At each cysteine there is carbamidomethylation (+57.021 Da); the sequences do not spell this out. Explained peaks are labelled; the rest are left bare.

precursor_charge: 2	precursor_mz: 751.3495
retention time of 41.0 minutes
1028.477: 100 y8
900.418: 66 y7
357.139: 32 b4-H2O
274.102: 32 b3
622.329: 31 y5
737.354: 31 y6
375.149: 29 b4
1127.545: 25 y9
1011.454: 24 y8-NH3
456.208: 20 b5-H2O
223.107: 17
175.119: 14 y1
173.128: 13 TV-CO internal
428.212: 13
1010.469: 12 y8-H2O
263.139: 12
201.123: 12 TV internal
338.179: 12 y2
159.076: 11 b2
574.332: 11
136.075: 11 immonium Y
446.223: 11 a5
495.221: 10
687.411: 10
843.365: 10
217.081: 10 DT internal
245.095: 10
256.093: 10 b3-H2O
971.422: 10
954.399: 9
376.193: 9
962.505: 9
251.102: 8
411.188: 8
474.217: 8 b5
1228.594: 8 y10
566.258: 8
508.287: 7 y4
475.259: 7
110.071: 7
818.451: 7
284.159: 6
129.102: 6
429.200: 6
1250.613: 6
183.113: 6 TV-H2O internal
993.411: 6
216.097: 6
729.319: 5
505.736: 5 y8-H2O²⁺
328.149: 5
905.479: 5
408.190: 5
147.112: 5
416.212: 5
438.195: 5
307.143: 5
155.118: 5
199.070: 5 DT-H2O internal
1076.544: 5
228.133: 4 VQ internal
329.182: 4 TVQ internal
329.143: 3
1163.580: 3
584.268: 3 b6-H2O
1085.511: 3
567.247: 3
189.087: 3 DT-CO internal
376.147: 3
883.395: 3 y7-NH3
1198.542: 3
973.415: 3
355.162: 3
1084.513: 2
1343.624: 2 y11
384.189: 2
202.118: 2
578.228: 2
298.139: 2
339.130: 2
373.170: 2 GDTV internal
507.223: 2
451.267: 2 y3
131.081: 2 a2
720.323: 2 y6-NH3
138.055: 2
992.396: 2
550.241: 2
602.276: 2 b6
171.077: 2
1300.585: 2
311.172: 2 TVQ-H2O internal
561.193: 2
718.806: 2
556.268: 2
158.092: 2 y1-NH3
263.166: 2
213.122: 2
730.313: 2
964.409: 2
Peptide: TGDTVQYDNGIYR - 99%
Precursor error: -0.0 ppm | Cleavages seen: 11 of 12 | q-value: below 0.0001 | Protein's organism: Nasonia vitripennis

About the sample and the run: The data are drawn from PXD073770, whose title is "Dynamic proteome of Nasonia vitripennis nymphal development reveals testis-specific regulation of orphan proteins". Material from Nasonia vitripennis was analysed. Proteins were proteolysed with trypsin. Spectra were acquired on Q Exactive HF.